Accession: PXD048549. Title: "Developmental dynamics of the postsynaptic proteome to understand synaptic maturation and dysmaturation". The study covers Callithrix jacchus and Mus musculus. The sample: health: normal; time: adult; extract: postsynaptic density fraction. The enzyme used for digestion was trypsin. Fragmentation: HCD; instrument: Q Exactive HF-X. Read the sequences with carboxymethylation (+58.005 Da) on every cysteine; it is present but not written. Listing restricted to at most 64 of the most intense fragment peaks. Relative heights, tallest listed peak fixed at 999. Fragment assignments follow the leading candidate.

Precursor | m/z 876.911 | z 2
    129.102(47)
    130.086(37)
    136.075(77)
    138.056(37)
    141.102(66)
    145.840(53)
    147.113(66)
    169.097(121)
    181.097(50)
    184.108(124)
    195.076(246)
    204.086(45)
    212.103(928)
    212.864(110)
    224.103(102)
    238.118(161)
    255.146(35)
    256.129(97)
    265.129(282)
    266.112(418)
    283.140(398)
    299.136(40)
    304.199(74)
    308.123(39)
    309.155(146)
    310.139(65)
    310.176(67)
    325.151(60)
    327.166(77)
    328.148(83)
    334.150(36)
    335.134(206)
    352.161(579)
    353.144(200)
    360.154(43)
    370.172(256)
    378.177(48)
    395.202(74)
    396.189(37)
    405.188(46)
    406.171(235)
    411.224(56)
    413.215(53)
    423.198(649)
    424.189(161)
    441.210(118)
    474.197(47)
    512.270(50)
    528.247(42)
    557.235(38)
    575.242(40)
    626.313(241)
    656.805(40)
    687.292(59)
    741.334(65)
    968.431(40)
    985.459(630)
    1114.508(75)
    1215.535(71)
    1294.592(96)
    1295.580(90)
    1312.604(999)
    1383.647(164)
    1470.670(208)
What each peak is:
ion	m/z
y1-H2O	129.102
y1-NH3	130.086
immonium Y	136.075
internal PA-CO	141.102
y1	147.113
internal PA	169.097
a2	184.108
b2-NH3	195.076
b2	212.103
internal PAS-H2O	238.118
a3	255.146
internal PAS	256.129
b3-H2O	265.129
b3-NH3	266.112
b3	283.140
internal PTE-H2O	310.139
y2	310.176
internal PASA	327.166
internal PTE	328.148
b4-H2O	352.161
b4-NH3	353.144
internal PFD	360.154
b4	370.172
y3	411.224
a5	413.215
b5-H2O	423.198
b5	441.210
internal PFDN	474.197
y4	512.270
internal PFDNT	575.242
y5	626.313
y11(2+)	656.805
y6	741.334
y8-NH3	968.431
y8	985.459
y9	1114.508
y11-H2O	1294.592
y11-NH3	1295.580
y11	1312.604
y12	1383.647
y13	1470.670
First choice: NPASAPTEPFDNTTYK
Confidence: 99%
Modified residues: none
Chemical formula: C77H113N19O28
Bonds covered: 12 of 15
Organism: Callithrix jacchus
Precursor neutral mass: 1751.807 Da